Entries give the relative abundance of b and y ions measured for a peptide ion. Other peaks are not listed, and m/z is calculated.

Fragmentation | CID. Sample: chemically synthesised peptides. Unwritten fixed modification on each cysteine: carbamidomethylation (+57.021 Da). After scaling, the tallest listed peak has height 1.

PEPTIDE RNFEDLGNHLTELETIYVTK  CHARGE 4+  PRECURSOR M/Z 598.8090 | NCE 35
248.160 / 0.04 = y2
312.192 / 0.02 = y5^2
347.229 / 0.04 = y3
362.716 / 0.08 = y6^2
388.190 / 0.02 = b6^2
418.220 / 0.03 = b3
427.237 / 0.04 = y7^2
433.214 / 0.02 = b11^3
473.723 / 0.01 = b8^2
476.229 / 0.04 = b12^3
483.779 / 0.03 = y8^2
510.292 / 0.36 = y4
513.923 / 0.09 = b13^3
520.947 / 0.01 = y13^3
539.954 / 0.02 = y14^3
542.252 / 0.18 = b9^2
547.262 / 0.03 = b4
548.300 / 0.03 = y9^2
556.937 / 0.26 = b14^3
577.649 / 0.06 = y15^3
590.620 / 1.00 = b15^3
623.376 / 0.13 = y5
628.315 / 0.09 = b16^3
649.318 / 0.09 = b11^2
655.366 / 0.01 = y11^2
662.289 / 0.26 = b5
682.669 / 0.07 = b17^3
708.028 / 0.09 = y18^3
713.839 / 0.86 = b12^2
715.692 / 0.13 = b18^3
723.896 / 0.01 = y12^2
724.424 / 0.25 = y6
746.043 / 0.01 = y19^3
749.374 / 0.08 = b19^3
770.381 / 0.40 = b13^2
775.373 / 0.02 = b6
780.917 / 0.02 = y13^2
809.428 / 0.04 = y14^2
834.902 / 0.14 = b14^2
853.467 / 0.06 = y7
885.426 / 0.12 = b15^2
941.968 / 0.03 = b16^2
1023.500 / 0.01 = b17^2

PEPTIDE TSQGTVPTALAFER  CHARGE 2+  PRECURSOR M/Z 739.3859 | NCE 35
451.230 / 0.03 = y3
475.215 / 0.02 = b5
522.267 / 0.06 = y4
574.283 / 0.19 = b6
635.351 / 0.03 = y5
645.346 / 0.15 = y12^2
688.862 / 0.01 = y13^2
706.388 / 0.02 = y6
807.436 / 0.01 = y7
843.421 / 0.01 = b9
904.489 / 1.00 = y8
956.505 / 0.02 = b10
1003.557 / 0.14 = y9
1027.542 / 0.02 = b11
1104.605 / 0.03 = y10
1161.626 / 0.08 = y11

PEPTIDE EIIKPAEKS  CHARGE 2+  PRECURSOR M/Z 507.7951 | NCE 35
217.616 / 0.03 = y4^2
234.145 / 0.05 = y2
242.660 / 0.05 = b4^2
243.134 / 0.09 = b2
330.190 / 0.02 = y6^2
356.218 / 0.03 = b3
363.187 / 0.01 = y3
386.732 / 0.06 = y7^2
391.226 / 0.02 = b7^2
434.225 / 0.02 = y4
443.274 / 0.07 = y8^2
455.274 / 0.25 = b8^2
484.313 / 0.03 = b4
531.277 / 0.23 = y5
652.403 / 1.00 = b6
659.372 / 0.14 = y6
772.456 / 0.20 = y7
781.445 / 0.10 = b7
909.540 / 0.02 = b8

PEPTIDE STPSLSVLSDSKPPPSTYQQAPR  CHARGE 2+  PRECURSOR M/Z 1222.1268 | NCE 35
672.356 / 0.01 = b7
762.389 / 0.01 = y6
785.440 / 0.01 = b8
863.437 / 0.02 = y7
886.452 / 0.02 = y16^2
935.987 / 0.01 = y17^2
979.503 / 0.01 = y18^2
987.499 / 0.03 = b10
1036.045 / 0.01 = y19^2
1047.522 / 0.04 = y9
1074.531 / 0.04 = b11
1128.087 / 0.08 = y21^2
1144.575 / 0.10 = y10
1202.626 / 0.05 = b12
1241.627 / 1.00 = y11
1299.679 / 0.02 = b13
1369.722 / 0.03 = y12
1456.754 / 0.21 = y13
1571.781 / 0.03 = y14
1580.817 / 0.01 = b16
1658.813 / 0.05 = y15
1771.897 / 0.03 = y16